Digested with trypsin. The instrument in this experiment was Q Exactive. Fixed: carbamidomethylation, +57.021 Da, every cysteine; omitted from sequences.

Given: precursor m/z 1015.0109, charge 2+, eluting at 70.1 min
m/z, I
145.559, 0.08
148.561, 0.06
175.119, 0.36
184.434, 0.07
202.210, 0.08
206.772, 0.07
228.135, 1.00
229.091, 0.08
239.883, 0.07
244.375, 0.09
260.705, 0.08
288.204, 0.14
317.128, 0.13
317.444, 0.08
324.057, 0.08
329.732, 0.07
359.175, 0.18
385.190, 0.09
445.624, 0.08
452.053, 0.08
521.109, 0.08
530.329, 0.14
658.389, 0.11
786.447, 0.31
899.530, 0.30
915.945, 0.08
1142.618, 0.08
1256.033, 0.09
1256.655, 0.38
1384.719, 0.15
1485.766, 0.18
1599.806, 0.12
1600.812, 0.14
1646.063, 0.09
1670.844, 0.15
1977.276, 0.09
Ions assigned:
228.135 → b(2)
1256.655 → y(10)
175.119 → y(1)
786.447 → y(6)
899.530 → y(7)
1485.766 → y(12)
359.175 → b(3)
1384.719 → y(11)
1670.844 → y(14)
530.329 → y(4)
1600.812 → y(13) isotope
288.204 → y(2)
317.128 → int. NMA
1599.806 → y(13)
658.389 → y(5)
1142.618 → y(9)
Proposed peptides:
  LNMANTQNENLQQELLR - confident, 99%
Precursor error: +0.7 ppm
Matched intensity: 71%
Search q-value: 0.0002